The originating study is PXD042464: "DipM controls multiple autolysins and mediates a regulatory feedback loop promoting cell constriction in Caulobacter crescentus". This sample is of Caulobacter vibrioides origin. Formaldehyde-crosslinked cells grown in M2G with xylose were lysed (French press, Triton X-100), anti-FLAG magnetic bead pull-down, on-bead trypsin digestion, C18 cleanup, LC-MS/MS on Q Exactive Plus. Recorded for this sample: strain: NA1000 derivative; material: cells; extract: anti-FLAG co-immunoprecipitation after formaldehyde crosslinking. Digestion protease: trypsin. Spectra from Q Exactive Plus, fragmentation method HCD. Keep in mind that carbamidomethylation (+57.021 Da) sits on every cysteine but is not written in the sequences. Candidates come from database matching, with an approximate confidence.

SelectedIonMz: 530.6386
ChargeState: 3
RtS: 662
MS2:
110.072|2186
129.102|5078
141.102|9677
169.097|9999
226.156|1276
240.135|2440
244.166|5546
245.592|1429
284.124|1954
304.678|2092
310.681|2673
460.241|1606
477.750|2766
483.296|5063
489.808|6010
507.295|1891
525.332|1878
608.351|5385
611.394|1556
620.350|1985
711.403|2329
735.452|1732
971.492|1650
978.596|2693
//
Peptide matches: {"APAAETAPAAKKPAAPK": 0.90}
Mods: none | Formula: C71H120N20O21 | Monoisotopic mass: 1588.8937 Da | Explained intensity: 66% | Bond coverage: 7 of 16 | Measured neutral mass: 1588.894 Da | Order not shown by the fragments: A1-P2, A4-T6, P8-K11, P13-A15, P16-K17
Peak identities: y2 +PK (244.166), y5 +PAA (483.296), y6 +K (611.394), y10 (978.596), y10++ (489.808), y11++ +A (525.332), y15++ (711.403), b2 +AP (169.097), b3 +A (240.135), y1-H2O (129.102), y2-H2O (226.156), a2 (141.102)